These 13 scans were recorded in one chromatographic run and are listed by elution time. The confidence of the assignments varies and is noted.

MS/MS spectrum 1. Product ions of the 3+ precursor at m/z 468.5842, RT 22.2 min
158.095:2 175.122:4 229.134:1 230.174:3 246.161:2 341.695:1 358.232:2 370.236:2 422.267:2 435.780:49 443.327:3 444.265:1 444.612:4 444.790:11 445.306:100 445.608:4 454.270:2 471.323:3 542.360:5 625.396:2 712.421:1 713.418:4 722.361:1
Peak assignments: 175.122 y1 | 246.161 y2 | 444.265 y4 | 722.361 y6 | 454.270 b2 | 341.695 b4++ | 158.095 y1-NH3 | 229.134 y2-NH3 | 230.174 intact tag
Matches:
* [+229.1629]-SHVEYDTPAR (prob. 85%)
Precursor mass error: +18.8 ppm
Backbone bonds with an ion: 5 of 9
Stretches of unproven order: S1-H2, V3-E4, Y5-D6, T7-P8

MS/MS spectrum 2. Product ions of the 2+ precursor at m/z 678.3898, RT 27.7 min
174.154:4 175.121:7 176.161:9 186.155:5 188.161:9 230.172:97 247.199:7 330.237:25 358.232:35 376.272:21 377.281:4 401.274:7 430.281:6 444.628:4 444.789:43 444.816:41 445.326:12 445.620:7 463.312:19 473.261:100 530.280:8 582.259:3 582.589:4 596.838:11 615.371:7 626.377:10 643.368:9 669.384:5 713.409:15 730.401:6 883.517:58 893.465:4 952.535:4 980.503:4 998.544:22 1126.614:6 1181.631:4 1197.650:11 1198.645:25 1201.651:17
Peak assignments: 463.312 y2 | 626.377 y3 | 713.409 y4 | 883.517 y6 | 998.544 y7 | 358.232 b1 | 473.261 b2 | 530.280 b3 | 643.368 b4 | 730.401 b5 | 893.465 b6 | 980.503 b7 | 330.237 a1 | 615.371 a4 | 669.384 prec-H2O++ | 230.172 intact tag
Matches:
* [+229.1629]-QN[+0.9840]GLSYSK[+229.1629] (prob. 98%)
Precursor mass error: +11.2 ppm
Backbone bonds with an ion: 7 of 7
Stretches of unproven order: none

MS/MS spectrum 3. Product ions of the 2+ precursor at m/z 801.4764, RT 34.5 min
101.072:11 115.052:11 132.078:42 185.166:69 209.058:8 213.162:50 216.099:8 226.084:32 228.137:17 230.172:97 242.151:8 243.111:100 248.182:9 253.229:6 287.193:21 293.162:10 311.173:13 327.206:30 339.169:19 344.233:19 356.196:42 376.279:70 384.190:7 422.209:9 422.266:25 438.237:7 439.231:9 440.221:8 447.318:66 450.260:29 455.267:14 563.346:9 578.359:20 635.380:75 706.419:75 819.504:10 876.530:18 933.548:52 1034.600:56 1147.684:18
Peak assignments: 376.279 y1 | 447.318 y2 | 578.359 y3 | 635.380 y4 | 706.419 y5 | 819.504 y6 | 876.530 y7 | 933.548 y8 | 1034.600 y9 | 1147.684 y10 | 213.162 b2 | 327.206 b3 | 455.267 b4 | 438.237 b4-NH3 | 185.166 a2 | 115.052 int GG | 216.099 int TGG | 228.137 int IN | 242.151 int QL | 243.111 int NQ | 356.196 int INQ | 101.072 Imm-Q | 230.172 intact tag
Matches:
* VINQLTGGLAGMAK[+229.1629] (prob. 99%)
Precursor mass error: +13.0 ppm
Backbone bonds with an ion: 12 of 13
Stretches of unproven order: V1-I2

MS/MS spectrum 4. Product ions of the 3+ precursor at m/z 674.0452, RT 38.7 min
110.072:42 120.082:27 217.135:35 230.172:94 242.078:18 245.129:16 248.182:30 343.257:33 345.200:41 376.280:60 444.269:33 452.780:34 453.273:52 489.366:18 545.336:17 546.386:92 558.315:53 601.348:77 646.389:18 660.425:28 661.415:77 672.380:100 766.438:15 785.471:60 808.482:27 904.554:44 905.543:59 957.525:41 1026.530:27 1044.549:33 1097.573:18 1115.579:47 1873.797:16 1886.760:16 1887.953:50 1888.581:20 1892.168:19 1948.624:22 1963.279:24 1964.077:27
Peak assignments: 376.280 y1 | 489.366 y2 | 546.386 y3 | 661.415 y4 | 808.482 y5 | 905.543 y6 | 453.273 y6++ | 343.257 b1 | 601.348 b3 | 672.380 b4 | 785.471 b5 | 957.525 b7 | 1044.549 b8 | 1115.579 b9 | 1026.530 b8-H2O | 1097.573 b9-H2O | 217.135 int PF-CO | 245.129 int PF | 120.082 Imm-F | 230.172 intact tag
Matches:
* [+229.1629]-IEEALGDSAPFN[+0.9840]GLK[+229.1629] (prob. 99%)
Precursor mass error: +10.3 ppm
Backbone bonds with an ion: 12 of 14
Stretches of unproven order: G6-D7

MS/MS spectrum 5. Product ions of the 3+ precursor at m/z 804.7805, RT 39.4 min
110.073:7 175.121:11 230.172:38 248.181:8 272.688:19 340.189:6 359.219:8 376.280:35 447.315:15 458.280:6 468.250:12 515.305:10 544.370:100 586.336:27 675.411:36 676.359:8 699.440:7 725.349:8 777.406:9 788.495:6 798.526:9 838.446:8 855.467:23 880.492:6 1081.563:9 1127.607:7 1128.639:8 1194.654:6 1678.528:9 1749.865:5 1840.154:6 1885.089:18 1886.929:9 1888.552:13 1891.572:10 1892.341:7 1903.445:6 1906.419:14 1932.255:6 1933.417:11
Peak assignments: 376.280 y1 | 447.315 y2 | 544.370 y3 | 272.688 y3++ | 675.411 y4 | 788.495 y5 | 855.467 b8 | 1081.563 b10 | 1194.654 b11 | 725.349 b7-NH3 | 838.446 b8-NH3 | 340.189 int LPE | 468.250 int PELQ | 230.172 intact tag
Matches:
* TGLNEINLPELQAGSSIMPAK[+229.1629] (prob. 90%)
Precursor mass error: +10.9 ppm
Backbone bonds with an ion: 8 of 20
Stretches of unproven order: T1-L8, P9-E10, Q12-S16

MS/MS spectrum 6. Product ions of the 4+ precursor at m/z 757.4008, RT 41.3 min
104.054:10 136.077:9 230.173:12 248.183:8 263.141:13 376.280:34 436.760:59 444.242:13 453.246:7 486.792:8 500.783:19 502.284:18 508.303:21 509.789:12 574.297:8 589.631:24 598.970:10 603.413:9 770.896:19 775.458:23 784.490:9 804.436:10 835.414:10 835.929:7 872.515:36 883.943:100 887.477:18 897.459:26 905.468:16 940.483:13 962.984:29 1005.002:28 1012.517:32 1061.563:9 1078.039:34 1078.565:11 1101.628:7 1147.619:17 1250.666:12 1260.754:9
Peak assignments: 376.280 y1 | 603.413 y3 | 775.458 y5 | 872.515 y6 | 436.760 y6++ | 502.284 y7++ | 770.896 y12++ | 835.414 y13++ | 883.943 y14++ | 940.483 y15++ | 1005.002 y16++ | 1061.563 y17++ | 804.436 b6 | 1147.619 b9 | 887.477 b7-H2O | 104.054 Imm-M | 230.173 intact tag
Matches:
* [+229.1629]-TTDVTGTIELPEGVEMVMPGDNIK[+229.1629] with a sodium ion in place of a proton (+21.982 Da) (unlocalised) (prob. 90%)

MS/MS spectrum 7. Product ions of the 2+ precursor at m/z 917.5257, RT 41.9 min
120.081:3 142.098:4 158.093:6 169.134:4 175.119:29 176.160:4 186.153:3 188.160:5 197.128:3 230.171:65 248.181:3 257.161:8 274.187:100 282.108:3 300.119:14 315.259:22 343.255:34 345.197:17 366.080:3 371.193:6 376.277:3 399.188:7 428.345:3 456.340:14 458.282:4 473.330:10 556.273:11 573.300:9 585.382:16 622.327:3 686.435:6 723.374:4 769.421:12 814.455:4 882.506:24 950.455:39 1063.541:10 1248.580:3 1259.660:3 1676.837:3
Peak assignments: 376.277 y1 | 473.330 y2 | 622.327 y3 | 723.374 y4 | 345.197 b1 | 458.282 b2 | 814.455 b5 | 1259.660 y9-H2O | 230.171 intact tag
Matches:
* [+229.1629]-N[+0.9840]LVEQIAITC[+45.9877]PK[+229.1629] (prob. 55%)

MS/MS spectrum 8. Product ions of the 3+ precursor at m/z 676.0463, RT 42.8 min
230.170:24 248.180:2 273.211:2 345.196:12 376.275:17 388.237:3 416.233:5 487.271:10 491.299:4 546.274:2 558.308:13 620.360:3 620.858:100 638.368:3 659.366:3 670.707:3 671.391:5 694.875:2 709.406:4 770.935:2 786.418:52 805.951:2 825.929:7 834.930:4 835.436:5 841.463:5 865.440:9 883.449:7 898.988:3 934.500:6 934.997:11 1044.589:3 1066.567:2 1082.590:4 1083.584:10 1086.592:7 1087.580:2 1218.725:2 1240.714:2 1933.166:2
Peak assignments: -
Matches: unknown

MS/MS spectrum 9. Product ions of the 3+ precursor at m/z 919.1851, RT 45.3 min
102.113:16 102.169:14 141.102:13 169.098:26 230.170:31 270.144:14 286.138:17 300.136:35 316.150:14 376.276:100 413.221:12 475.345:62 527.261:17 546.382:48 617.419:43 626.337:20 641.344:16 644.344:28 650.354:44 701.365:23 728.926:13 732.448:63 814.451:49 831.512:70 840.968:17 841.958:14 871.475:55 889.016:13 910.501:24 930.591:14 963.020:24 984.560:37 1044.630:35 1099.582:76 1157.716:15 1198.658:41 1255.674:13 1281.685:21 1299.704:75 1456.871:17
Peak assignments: 376.276 y1 | 475.345 y2 | 546.382 y3 | 617.419 y4 | 732.448 y5 | 831.512 y6 | 930.591 y7 | 1044.630 y8 | 1157.716 y9 | 728.926 y12++ | 644.344 b4 | 701.365 b5 | 814.451 b6 | 871.475 b7 | 984.560 b8 | 1099.582 b9 | 1198.658 b10 | 1299.704 b11 | 626.337 b4-H2O | 1281.685 b11-H2O | 141.102 int PA-CO | 169.098 int PA | 270.144 int TPA | 300.136 int PAM | 316.150 int DVT | 413.221 int PAMI | 230.170 intact tag
Matches:
* [+229.1629]-IEGDGIGIDVTPAMINVVDAAVK[+229.1629] (prob. 99%)
Precursor mass error: +3.3 ppm
Backbone bonds with an ion: 17 of 22
Stretches of unproven order: I1-D4, P12-M14

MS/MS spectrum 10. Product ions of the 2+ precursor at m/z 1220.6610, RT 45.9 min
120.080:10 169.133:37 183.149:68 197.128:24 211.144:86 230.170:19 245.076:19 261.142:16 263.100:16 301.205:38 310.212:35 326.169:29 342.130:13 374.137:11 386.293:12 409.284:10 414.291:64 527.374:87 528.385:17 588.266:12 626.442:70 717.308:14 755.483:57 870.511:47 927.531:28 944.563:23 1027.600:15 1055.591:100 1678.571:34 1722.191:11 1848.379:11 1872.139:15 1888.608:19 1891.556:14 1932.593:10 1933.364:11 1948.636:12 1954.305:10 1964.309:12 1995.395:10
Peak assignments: 261.142 y2 | 301.205 b1 | 414.291 b2 | 527.374 b3 | 626.442 b4 | 755.483 b5 | 870.511 b6 | 927.531 b7 | 1055.591 b8 | 386.293 a2 | 1027.600 a8 | 169.133 int PV-CO | 183.149 int PL-CO | 197.128 int PV | 211.144 int PL | 245.076 int EN[+0.9840] | 263.100 int FD | 310.212 int PLV | 326.169 int PVE | 342.130 int DEP | 588.266 int PVEFD | 717.308 int PVEFDE | 120.080 Imm-F | 230.170 intact tag
Matches:
* [+229.1629]-AILVEN[+0.9840]GQPVEFDEPLVVIE (prob. 90%)
Precursor mass error: +3.6 ppm
Backbone bonds with an ion: 9 of 19
Stretches of unproven order: P9-V18, I19-E20

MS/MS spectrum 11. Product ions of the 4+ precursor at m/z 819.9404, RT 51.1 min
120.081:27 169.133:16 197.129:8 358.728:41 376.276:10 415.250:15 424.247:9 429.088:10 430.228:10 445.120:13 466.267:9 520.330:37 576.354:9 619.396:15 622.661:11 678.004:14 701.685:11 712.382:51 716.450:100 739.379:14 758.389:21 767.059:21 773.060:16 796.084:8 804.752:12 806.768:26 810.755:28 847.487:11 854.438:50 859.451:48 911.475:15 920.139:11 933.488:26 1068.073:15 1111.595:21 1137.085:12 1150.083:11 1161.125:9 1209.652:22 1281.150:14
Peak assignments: 376.276 y1 | 520.330 y3 | 619.396 y4 | 716.450 y5 | 358.728 y5++ | 847.487 y6 | 424.247 y6++ | 933.488 y15++ | 1068.073 y18++ | 1111.595 y19++ | 1161.125 y20++ | 1209.652 y21++ | 415.250 b2 | 712.382 b5 | 859.451 b6 | 169.133 int PV-CO | 197.129 int PV | 120.081 Imm-F
Matches:
* [+229.1629]-GQPAEFPVSGVIPGWIEALTLMPVGSK[+229.1629] plus a calcium ion in place of two protons (+37.947 Da), site not determined (prob. 40%)

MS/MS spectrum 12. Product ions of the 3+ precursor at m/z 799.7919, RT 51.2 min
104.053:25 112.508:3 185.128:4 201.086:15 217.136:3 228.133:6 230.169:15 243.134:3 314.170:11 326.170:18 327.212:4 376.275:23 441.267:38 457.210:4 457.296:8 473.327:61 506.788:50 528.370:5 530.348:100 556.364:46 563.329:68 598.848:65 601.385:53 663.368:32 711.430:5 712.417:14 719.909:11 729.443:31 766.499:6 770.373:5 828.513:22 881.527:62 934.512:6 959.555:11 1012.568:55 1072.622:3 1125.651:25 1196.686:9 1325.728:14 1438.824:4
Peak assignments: 376.275 y1 | 473.327 y2 | 530.348 y3 | 601.385 y4 | 729.443 y5 | 828.513 y6 | 959.555 y7 | 457.296 b2 | 556.364 b3 | 766.499 b5 | 881.527 b6 | 1012.568 b7 | 1125.651 b8 | 1196.686 b9 | 1325.728 b10 | 1438.824 b11 | 712.417 y5-NH3 | 528.370 a3 | 185.128 int LA | 201.086 int AE | 228.133 int VQ | 243.134 int EL | 314.170 int LAE | 326.170 int PLD | 457.210 int PLDM | 104.053 Imm-M | 230.169 intact tag
Matches:
* [+229.1629]-LNVPLDMLAELMVQAGPK[+229.1629] (prob. 90%)
Precursor mass error: -1.6 ppm
Backbone bonds with an ion: 15 of 17
Stretches of unproven order: L1-N2, P4-L5

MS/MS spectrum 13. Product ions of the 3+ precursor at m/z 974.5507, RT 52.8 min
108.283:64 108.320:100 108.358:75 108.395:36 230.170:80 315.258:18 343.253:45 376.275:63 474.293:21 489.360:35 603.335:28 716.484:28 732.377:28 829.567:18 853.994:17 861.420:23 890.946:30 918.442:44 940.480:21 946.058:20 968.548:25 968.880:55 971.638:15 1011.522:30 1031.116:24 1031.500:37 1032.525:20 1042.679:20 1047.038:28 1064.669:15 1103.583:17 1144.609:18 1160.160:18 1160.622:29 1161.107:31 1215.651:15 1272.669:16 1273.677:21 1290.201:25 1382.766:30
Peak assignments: -
Matches: no reliable match

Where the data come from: TMT-labelled peptides; LC-MS/MS with Top10 HCD, isolation window 2, stepped collision energy 45, 60 min gradient. The digesting enzyme was trypsin. Method used for fragmentation: HCD.